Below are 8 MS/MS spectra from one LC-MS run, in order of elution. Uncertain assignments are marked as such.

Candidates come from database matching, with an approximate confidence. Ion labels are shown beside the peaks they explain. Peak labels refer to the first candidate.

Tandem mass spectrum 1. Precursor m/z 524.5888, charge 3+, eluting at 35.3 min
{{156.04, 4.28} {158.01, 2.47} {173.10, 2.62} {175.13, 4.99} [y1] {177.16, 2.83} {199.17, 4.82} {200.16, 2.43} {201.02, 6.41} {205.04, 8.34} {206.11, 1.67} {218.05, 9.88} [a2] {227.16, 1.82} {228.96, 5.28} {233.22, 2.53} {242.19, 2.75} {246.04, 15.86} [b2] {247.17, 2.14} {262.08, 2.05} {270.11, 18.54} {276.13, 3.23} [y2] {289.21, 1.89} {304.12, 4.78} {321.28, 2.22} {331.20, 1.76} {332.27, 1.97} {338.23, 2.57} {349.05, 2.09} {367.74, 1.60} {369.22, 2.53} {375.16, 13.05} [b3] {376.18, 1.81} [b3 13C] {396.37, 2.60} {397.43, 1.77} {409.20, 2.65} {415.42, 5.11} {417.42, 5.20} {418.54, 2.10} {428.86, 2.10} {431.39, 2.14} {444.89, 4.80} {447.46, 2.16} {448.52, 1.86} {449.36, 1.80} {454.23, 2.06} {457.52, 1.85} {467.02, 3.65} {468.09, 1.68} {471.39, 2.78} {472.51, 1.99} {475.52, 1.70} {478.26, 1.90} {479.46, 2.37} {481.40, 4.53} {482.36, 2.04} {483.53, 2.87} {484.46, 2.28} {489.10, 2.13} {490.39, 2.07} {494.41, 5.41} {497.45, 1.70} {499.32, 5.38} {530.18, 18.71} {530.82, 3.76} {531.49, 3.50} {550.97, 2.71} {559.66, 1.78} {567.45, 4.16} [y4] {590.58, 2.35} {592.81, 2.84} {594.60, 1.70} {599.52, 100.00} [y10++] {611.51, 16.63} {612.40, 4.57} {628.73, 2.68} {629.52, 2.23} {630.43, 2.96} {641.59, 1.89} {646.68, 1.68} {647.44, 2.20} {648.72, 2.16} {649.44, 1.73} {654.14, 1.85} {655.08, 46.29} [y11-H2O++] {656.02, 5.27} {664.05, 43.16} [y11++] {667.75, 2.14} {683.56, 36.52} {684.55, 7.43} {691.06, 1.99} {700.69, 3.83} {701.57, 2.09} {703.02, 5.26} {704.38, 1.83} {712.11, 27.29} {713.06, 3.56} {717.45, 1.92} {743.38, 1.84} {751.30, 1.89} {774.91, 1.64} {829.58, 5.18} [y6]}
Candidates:
#1 AC(+71.04)EPGVDYVYKTR (highly likely, 90%)

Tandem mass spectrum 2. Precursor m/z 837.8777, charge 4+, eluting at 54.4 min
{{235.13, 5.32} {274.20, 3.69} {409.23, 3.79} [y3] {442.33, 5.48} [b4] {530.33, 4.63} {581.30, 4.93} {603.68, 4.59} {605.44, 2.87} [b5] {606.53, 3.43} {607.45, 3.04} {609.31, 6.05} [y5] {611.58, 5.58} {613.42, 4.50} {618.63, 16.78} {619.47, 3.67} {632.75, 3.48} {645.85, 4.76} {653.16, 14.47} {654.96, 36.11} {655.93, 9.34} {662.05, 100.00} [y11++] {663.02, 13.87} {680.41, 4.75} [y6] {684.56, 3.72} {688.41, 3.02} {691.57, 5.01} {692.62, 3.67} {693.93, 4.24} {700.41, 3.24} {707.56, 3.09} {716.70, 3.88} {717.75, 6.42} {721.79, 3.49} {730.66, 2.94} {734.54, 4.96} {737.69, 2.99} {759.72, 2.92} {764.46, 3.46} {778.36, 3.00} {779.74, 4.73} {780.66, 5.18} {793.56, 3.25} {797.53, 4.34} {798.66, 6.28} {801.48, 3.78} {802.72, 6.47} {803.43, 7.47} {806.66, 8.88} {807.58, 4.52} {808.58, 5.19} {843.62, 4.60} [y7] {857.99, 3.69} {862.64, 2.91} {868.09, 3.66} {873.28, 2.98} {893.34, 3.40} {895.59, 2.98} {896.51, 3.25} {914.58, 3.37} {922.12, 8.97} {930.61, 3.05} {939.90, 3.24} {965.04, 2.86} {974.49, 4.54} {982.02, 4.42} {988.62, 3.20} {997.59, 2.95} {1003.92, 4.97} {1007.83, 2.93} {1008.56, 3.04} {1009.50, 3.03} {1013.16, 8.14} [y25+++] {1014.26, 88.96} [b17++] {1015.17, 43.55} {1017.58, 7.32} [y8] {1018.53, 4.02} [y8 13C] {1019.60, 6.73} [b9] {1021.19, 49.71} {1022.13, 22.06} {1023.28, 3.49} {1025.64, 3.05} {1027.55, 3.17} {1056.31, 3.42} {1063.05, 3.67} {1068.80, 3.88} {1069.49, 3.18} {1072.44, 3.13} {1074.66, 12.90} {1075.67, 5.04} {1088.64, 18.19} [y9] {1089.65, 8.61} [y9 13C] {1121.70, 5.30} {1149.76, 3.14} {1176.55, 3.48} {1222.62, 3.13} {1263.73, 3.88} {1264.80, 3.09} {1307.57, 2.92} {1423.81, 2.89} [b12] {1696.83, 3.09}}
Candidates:
#1 LAKEYEATLEDC(+57.02)C(+57.02)AKEDPHAC(+71.04)YATVFDK (more likely than not, 70%)
#2 something else (less likely, 30%)

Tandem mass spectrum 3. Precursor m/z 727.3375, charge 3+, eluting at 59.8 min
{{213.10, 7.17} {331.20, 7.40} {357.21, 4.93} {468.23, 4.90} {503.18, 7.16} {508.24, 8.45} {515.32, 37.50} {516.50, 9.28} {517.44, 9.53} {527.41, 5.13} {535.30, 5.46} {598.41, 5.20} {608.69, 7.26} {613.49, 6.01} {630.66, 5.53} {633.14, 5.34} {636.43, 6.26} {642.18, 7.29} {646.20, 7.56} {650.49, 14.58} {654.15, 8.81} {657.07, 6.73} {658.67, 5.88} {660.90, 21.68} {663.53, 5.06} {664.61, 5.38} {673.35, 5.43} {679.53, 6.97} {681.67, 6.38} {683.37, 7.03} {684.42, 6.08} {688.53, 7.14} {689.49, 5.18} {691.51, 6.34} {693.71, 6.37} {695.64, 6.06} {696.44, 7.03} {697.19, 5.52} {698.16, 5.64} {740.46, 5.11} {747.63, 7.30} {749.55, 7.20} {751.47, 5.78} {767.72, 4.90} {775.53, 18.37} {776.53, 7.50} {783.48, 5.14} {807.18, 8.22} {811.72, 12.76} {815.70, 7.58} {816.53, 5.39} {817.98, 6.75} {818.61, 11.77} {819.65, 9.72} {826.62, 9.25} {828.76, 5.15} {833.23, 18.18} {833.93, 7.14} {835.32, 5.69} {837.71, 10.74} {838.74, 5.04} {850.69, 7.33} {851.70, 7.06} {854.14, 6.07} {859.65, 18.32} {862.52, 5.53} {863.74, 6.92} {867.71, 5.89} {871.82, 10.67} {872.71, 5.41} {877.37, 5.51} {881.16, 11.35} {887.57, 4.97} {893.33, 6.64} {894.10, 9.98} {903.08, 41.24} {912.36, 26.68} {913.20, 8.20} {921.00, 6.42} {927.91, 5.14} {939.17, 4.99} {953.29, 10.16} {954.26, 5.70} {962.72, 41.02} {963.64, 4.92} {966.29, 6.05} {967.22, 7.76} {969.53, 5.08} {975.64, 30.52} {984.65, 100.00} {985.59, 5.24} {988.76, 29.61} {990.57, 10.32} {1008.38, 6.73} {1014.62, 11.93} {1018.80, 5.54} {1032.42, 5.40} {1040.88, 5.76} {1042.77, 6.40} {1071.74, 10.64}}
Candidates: not identified

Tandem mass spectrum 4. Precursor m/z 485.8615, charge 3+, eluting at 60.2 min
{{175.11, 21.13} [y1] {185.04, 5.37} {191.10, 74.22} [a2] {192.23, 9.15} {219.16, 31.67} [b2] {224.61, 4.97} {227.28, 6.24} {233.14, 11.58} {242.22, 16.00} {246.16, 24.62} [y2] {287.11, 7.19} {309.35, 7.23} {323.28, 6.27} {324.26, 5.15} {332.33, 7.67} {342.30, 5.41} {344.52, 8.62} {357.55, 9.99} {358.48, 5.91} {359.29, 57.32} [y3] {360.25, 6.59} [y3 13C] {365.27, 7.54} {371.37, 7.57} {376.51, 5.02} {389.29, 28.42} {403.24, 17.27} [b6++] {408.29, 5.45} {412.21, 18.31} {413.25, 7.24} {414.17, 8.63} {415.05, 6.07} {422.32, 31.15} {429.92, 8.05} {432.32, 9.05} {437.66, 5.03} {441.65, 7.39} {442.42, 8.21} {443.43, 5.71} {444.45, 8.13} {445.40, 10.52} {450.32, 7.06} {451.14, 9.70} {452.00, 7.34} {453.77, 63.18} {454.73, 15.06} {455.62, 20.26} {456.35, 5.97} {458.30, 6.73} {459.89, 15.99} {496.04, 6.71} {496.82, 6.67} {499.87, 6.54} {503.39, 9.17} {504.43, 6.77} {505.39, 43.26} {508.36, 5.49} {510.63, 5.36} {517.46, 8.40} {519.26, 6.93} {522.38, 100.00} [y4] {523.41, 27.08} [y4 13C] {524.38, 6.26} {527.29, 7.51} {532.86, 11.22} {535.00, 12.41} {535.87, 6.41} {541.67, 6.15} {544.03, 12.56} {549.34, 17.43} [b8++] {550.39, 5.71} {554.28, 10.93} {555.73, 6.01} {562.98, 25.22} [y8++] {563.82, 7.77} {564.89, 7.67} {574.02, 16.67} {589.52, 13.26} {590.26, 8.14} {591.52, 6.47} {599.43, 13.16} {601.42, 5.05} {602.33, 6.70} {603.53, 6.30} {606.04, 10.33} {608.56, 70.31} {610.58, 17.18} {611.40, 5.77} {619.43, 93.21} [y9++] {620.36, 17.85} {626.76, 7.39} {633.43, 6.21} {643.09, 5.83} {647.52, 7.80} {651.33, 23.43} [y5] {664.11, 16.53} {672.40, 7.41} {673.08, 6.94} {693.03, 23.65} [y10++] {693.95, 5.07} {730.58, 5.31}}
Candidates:
#1 AFLDC(+57.02)C(+57.02)EYIAR + a calcium ion in place of two protons (+37.947 Da) (site open) (highly likely, 90%)

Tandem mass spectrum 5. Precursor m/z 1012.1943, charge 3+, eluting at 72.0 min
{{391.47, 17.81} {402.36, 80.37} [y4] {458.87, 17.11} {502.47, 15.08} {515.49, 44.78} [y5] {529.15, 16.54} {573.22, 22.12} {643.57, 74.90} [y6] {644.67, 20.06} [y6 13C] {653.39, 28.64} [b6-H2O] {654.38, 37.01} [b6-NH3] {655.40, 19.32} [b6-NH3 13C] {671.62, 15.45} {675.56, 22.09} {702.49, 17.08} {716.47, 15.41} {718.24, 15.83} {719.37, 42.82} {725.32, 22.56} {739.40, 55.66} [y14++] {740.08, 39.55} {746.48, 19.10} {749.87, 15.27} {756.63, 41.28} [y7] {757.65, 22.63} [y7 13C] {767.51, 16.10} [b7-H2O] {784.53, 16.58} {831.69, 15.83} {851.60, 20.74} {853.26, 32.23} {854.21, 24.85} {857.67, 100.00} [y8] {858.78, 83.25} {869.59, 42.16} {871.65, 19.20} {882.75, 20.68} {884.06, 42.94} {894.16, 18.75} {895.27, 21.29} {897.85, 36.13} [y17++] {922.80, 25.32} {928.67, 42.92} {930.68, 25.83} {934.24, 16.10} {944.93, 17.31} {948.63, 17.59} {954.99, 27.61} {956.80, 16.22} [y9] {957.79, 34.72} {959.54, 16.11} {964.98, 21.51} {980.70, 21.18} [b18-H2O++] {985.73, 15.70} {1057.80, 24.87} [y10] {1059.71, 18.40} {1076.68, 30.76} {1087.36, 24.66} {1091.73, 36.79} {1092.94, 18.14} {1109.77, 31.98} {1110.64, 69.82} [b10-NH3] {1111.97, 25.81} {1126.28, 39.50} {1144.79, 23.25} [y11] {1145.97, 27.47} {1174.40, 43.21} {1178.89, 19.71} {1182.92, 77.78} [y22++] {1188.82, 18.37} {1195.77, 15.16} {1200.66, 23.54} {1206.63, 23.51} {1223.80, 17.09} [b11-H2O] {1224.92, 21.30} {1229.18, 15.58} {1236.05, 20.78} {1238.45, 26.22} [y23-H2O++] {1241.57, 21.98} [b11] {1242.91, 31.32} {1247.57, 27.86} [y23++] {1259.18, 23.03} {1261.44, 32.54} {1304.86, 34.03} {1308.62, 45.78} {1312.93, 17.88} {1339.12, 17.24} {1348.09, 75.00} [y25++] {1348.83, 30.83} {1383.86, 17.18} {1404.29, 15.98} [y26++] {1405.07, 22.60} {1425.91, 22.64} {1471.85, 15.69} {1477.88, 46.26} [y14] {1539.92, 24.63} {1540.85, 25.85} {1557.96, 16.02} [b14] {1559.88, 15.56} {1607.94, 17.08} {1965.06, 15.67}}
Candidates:
#1 QVLSNENTQLNSNN(+0.98)GYLSTVTIKIPASK (highly likely, 95%)

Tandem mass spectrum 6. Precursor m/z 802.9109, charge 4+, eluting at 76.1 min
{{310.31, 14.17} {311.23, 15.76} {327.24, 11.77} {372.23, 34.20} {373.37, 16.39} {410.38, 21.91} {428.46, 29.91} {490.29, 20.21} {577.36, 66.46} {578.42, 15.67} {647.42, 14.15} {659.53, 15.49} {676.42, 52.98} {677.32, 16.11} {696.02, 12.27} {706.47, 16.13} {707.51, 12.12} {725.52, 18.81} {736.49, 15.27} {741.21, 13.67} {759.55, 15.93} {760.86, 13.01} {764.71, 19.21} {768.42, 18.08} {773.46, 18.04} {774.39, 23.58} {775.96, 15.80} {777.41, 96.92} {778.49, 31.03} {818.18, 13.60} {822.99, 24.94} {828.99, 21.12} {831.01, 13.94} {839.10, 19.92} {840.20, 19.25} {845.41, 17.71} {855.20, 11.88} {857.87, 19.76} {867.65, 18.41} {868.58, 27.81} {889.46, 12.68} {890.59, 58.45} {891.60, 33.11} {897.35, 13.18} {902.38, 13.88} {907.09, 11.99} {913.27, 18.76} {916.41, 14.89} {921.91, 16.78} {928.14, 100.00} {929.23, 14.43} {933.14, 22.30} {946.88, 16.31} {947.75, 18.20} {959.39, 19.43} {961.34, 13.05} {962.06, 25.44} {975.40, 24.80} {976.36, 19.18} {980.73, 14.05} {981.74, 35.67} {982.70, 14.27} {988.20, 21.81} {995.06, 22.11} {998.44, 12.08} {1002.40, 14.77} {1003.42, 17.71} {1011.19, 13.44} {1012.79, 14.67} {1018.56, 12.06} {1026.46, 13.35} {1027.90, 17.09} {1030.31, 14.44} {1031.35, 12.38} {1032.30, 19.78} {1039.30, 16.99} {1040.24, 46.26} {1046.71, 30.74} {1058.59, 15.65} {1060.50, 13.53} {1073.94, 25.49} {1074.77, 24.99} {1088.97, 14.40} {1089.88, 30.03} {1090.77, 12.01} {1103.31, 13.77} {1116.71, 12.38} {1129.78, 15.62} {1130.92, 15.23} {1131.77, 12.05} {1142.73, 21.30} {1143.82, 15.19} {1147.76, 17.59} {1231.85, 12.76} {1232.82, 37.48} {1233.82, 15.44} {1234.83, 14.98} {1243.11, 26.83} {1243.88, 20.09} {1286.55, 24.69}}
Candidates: none found

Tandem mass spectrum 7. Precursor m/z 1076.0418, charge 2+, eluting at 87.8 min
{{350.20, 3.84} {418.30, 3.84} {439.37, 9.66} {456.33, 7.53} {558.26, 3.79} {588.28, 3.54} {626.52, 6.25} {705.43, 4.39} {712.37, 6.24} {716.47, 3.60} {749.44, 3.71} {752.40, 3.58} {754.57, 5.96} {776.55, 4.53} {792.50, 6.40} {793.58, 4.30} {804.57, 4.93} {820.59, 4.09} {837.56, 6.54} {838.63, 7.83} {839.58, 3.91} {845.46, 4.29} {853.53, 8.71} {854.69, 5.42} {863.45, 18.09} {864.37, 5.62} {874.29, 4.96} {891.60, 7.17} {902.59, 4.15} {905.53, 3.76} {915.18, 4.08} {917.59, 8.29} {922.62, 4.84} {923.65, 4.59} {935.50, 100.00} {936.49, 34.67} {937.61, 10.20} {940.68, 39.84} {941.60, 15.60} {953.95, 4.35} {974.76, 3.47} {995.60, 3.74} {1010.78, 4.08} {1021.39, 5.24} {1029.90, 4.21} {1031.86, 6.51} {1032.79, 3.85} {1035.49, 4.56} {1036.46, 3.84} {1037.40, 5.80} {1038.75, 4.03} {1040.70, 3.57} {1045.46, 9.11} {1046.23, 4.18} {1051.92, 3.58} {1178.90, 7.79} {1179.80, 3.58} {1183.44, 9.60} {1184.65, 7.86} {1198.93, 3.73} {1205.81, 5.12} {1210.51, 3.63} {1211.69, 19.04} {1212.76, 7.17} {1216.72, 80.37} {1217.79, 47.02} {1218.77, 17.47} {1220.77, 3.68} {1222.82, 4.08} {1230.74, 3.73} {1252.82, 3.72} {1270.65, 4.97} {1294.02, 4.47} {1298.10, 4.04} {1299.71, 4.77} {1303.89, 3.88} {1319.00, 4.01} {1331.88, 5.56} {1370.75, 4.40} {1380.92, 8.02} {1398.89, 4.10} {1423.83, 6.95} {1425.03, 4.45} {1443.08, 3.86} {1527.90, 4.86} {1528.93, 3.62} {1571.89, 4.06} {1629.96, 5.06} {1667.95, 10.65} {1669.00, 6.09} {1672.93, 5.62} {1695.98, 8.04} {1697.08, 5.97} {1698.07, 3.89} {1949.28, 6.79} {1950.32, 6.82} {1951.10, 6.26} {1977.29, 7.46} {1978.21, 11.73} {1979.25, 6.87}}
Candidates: not identified

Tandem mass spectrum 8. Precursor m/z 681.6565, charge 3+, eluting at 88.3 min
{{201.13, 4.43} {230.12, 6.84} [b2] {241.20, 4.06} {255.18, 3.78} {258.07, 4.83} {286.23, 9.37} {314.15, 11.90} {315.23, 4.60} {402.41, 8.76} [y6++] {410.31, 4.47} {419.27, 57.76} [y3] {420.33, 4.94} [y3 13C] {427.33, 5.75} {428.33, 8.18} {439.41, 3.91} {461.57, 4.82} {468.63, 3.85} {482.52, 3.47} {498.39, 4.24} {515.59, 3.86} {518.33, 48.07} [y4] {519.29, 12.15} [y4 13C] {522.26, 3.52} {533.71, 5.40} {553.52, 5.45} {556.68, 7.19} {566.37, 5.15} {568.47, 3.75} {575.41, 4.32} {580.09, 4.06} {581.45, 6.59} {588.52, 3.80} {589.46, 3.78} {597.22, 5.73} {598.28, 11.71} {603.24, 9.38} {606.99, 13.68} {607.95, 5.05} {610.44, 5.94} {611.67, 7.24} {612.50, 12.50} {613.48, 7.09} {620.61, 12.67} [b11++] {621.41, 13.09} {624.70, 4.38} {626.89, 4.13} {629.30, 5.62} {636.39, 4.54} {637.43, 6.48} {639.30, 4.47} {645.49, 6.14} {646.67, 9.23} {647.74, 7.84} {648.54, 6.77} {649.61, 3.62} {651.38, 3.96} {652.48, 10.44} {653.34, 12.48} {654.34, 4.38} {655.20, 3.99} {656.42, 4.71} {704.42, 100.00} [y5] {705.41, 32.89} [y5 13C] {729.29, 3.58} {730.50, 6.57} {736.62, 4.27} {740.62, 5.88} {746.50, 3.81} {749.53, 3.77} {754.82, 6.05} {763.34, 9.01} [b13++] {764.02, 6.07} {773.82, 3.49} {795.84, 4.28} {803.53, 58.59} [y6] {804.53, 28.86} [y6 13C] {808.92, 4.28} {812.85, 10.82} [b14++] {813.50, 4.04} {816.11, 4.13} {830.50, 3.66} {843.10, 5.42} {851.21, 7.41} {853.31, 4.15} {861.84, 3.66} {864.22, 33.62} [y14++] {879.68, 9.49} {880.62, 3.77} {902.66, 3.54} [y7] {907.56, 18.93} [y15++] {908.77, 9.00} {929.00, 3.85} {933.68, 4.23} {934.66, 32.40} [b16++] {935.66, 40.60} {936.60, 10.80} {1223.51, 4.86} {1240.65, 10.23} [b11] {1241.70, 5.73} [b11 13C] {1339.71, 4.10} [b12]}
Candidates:
#1 DNSPYEIENGVVWVPFR with a sodium ion in place of a proton (+21.982 Da); the site is not settled (highly likely, 90%)

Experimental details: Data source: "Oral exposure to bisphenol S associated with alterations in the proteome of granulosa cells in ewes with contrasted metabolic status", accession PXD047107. The specimen is from Ovis aries. Sample details: strain: Ile-de-France; material: granulosa cells from preovulatory follicles; fraction: gel band 1. Enzyme: trypsin. Mass spectrometer: LTQ Orbitrap Velos. Low-resolution MS/MS; allow 0.5 m/z on fragment masses.